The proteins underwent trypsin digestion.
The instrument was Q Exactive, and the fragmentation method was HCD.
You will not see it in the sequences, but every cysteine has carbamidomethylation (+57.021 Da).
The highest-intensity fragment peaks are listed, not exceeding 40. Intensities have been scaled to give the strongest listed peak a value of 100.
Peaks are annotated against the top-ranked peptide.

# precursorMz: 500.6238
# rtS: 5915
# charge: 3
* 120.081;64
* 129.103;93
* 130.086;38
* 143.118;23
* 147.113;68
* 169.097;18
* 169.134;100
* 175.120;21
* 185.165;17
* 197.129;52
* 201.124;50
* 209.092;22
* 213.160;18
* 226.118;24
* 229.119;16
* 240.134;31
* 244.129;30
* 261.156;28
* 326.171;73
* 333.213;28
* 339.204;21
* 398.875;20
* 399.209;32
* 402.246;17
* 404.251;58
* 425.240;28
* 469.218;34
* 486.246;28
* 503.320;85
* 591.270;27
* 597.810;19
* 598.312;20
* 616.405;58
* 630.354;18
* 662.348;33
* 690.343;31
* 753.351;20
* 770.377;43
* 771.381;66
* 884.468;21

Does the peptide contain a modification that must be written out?
No modifications to list.

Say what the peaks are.
- 129.103: y1-H2O
- 503.320: y5
- 147.113: y1
- 771.381: b7
- 616.405: y6
- 404.251: y4
- 130.086: y1-NH3
- 469.218: b4-NH3
- 333.213: y3
- 486.246: b4
- 884.468: b8

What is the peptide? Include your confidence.
KWGNIGDIIVASVK, confident, 99%